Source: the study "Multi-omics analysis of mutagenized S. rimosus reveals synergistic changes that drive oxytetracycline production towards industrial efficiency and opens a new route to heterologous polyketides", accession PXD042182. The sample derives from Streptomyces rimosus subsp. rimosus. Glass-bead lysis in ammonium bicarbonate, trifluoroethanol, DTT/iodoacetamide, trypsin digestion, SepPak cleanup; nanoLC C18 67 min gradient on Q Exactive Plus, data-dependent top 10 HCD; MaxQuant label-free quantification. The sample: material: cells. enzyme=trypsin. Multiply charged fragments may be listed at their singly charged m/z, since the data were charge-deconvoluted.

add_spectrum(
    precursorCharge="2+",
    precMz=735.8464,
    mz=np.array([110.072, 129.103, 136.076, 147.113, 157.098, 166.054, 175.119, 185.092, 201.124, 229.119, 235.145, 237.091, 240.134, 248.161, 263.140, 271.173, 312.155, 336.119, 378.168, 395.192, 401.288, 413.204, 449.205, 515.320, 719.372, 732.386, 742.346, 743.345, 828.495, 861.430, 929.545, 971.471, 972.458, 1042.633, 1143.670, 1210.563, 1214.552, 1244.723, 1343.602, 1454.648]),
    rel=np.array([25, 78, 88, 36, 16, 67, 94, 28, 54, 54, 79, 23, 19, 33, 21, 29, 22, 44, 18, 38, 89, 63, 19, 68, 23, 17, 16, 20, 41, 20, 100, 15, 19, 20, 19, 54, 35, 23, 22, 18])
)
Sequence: KENEDLYEAGFR
Match confidence: about even, 60%
Lower-ranked matches: none
Peaks accounted for: 175.119 y1 +R, 742.346 y6, 240.134 b2-H2O, 136.076 imm(Y)